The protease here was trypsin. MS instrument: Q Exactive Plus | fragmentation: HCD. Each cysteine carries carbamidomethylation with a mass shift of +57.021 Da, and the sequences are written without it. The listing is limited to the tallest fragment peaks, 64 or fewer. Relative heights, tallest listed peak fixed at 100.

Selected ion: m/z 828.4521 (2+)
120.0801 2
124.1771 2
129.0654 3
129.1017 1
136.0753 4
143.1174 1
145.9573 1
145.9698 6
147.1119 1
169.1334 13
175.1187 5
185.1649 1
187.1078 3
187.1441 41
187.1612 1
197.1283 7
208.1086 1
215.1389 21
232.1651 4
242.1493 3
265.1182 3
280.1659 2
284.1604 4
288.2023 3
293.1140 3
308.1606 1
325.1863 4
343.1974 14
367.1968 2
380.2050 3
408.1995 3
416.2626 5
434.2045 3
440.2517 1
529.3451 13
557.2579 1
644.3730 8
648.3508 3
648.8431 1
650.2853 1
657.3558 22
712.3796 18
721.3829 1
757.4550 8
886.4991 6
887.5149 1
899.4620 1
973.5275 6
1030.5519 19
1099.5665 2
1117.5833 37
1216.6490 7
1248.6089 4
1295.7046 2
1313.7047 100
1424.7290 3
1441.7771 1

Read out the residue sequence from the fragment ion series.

The precursor is at m/z 828.4521, its charge is 2+, and its neutral mass is 1654.890 Da.

y ions read from the C-terminal end; the starting point is water plus a proton (19.018):
y1 175.1187: +156.1009 = R
y2 288.2023: +113.0836 = L/I
y3 416.2626: +128.0603 = Q
y4 529.3451: +113.0825 = L/I
y5 644.3730: +115.0279 = D
y6 757.4550: +113.0820 = L/I
y7 886.4991: +129.0441 = E
y8 973.5275: +87.0284 = S
y9 1030.5519: +57.0244 = G
y10 1117.5833: +87.0314 = S
y11 1216.6490: +99.0657 = V
y12 1313.7047: +97.0557 = P
Mass difference, last y ion to MH+: 342.19 = a gap that may be R + W (this step gives no order)

b ions read from the N-terminal end; the starting point is a proton (1.007):
b2 215.1389: +214.1316 = a gap that may be L/I + T (this step gives no order)
b3 343.1974: +128.0585 = Q
b4 440.2517: +97.0543 = P

So far the sequence reads (214.1316 Da)QPVSGSELDLQLR, with masses in place of the unread parts. L is written for L/I.

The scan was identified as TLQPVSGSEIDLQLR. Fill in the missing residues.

- TL: calculated 214.132, observed 214.1316
Its calculated mass is 1654.889 Da, and the precursor gives 1654.890.

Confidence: near certain, 99%
Peak identities: {"175.1187": "y1", "187.1078": "internal VS", "187.1441": "a2", "197.1283": "b2-18", "215.1389": "b2", "242.1493": "internal LQ", "284.1604": "internal PVS", "288.2023": "y2", "325.1863": "b3-18", "343.1974": "b3", "416.2626": "y3", "440.2517": "b4", "529.3451": "y4", "557.2579": "internal PVSGSE", "644.3730": "y5", "648.3508": "y12-18^2", "648.8431": "y12-17^2", "657.3558": "y12^2", "712.3796": "y13-18^2", "721.3829": "y13^2", "757.4550": "y6", "886.4991": "y7", "973.5275": "y8", "1030.5519": "y9", "1099.5665": "y10-18", "1117.5833": "y10", "1216.6490": "y11", "1295.7046": "y12-18", "1313.7047": "y12", "1424.7290": "y13-17"}